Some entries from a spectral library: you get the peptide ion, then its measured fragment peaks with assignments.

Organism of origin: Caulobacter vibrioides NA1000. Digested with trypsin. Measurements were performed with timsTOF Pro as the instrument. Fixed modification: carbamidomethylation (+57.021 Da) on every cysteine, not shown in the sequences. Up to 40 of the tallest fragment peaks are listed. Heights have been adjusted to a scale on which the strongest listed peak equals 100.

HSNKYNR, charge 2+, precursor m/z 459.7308
> 226.12;8
> 233.08;13
> 246.10;14
> 263.10;19
> 282.66;8
> 291.12;11
> 313.19;13
> 320.13;13
> 322.15;11
> 343.21;9
> 347.13;13
> 373.17;9
> 401.77;9
> 428.22;9
> 428.24;8
> 429.21;9
> 432.22;10
> 438.23;11
> 442.22;17
> 452.22;32
> 452.23;14 y3
> 485.22;11
> 608.25;8
> 611.27;13
> 612.29;11 b5-H2O
> 649.33;10
> 677.34;13 y5-NH3
> 679.20;11
> 694.36;98 y5
> 704.35;9
> 744.33;9 b6
> 745.34;9
> 764.39;23
> 765.37;13
> 781.36;9
> 781.39;73 y6
> 782.37;20
> 793.39;15
> 900.44;86
> 918.46;100 p
Probability correct: 98%

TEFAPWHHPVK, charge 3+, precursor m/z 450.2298
> 235.12;19
> 249.12;11
> 310.57;11
> 312.18;14
> 315.12;10
> 324.14;12
> 330.14;10
> 334.18;19
> 334.19;20
> 336.09;12
> 343.24;32 y3
> 348.69;10
> 362.65;13
> 378.68;13
> 398.17;10
> 399.21;12
> 410.88;14
> 421.20;23 internal-PWH
> 426.71;11
> 434.21;10
> 462.21;27
> 462.28;22 y4-H2O
> 465.66;12
> 471.24;10
> 480.30;40 y4
> 530.26;23
> 541.23;11
> 558.26;43 internal-PWHH
> 559.81;15
> 566.25;11
> 660.32;19
> 696.38;42
> 768.40;11
> 801.44;11
> 803.43;70 y6
> 804.45;16
> 900.48;100 y7
> 900.51;13
> 901.48;17
> 971.51;13 y8
Probability correct: 99%